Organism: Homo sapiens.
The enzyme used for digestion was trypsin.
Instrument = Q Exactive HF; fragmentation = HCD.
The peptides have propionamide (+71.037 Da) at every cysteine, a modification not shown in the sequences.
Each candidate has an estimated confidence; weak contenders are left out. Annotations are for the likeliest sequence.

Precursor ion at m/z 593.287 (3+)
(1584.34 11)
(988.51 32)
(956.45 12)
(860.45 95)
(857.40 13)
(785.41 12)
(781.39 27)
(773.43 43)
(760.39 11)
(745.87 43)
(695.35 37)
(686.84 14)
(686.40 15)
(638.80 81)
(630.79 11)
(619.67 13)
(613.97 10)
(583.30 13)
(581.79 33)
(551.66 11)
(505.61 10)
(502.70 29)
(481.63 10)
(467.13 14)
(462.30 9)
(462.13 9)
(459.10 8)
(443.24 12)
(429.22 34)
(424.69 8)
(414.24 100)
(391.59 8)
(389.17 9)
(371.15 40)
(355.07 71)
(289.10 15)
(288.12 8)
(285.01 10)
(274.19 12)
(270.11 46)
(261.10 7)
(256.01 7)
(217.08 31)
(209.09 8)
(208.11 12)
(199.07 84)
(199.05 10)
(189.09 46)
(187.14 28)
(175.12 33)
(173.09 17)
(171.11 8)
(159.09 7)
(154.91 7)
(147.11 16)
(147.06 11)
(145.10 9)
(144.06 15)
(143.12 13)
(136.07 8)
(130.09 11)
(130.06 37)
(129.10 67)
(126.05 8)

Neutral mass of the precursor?
Using (m/z − 1.00728) × 3, the mass is 1776.839 Da.

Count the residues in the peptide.
Number of residues: 17.

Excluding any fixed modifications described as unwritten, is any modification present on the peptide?
No, none.

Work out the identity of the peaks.
m/z 145.10: internal TA-CO
m/z 173.09: internal TA
m/z 175.12: y1
m/z 189.09: a2
m/z 199.07: b2-H2O
m/z 217.08: b2
m/z 261.10: internal NC-CO
m/z 270.11: b3-H2O
m/z 288.12: b3
m/z 289.10: internal NC
m/z 371.15: b4-H2O
m/z 389.17: b4
m/z 414.24: y4
m/z 581.79: y11++
m/z 638.80: y12++
m/z 686.40: y7
m/z 686.84: y13-NH3++
m/z 695.35: y13++
m/z 745.87: y14++
m/z 773.43: y8
m/z 781.39: y15++
m/z 860.45: y9
m/z 988.51: y10

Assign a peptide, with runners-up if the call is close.
DTATLNCQSSGSKPAAR 0.99

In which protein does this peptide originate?
Cell adhesion molecule 3 (CADM3, Q8N126), residues 146 to 162.

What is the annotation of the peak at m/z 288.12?
m/z 288.12, ion b3, the first 3 residues (DTA), charge 1+.

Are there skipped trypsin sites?
Zero.

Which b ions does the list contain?
b2, b3 and b4.